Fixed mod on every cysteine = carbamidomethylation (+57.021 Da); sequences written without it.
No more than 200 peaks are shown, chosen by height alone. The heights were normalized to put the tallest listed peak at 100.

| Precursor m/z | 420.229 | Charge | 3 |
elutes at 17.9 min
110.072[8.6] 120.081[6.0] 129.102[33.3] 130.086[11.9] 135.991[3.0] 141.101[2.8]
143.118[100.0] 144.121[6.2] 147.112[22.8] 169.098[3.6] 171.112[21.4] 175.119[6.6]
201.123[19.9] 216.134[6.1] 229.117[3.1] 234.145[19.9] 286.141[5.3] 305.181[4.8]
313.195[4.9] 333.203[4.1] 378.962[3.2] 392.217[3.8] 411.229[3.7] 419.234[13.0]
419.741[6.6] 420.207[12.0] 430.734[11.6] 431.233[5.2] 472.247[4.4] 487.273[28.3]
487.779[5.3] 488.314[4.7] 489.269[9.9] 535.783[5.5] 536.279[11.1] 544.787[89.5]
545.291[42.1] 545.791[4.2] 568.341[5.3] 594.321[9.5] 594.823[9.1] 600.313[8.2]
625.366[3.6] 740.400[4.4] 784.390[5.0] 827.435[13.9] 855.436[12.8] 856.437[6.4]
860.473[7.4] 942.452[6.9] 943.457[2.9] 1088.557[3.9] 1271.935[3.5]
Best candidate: AVDLSRQPSASK (0.99)
Chemical formula: C52H91N17O19 | Calculated mass: 1257.6677 Da | Bond coverage: 9 of 11 | Observed mass: 1257.665 Da
Explained peaks: 129.102 -> y1-H2O, 130.086 -> y1-NH3, 143.118 -> a2, 144.121 -> a2 iso1, 147.112 -> y1, 171.112 -> b2, 201.123 -> int(LS), 216.134 -> y2-H2O, 229.117 -> int(DL), 234.145 -> y2, 286.141 -> b3, 305.181 -> y3, 392.217 -> y4, 430.734 -> y8++, 431.233 -> y8++ iso1, 472.247 -> y5-NH3, 487.273 -> y9++, 487.779 -> y9++ iso1, 489.269 -> y5, 535.783 -> y10-H2O++, 536.279 -> y10-NH3++, 544.787 -> y10++, 545.291 -> y10++ iso1, 545.791 -> y10++ iso2, 594.321 -> y11++, 594.823 -> y11++ iso1, 1088.557 -> y10

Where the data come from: The study covers Homo sapiens and Mus musculus. Sample conditions: strain: C57BL/6; material: cerebellum; genotype: wild type; extract: whole tissue lysate (8 M urea); method: Orbitrap Exploris 480. Protease: trypsin. Spectra were acquired by HCD fragmentation.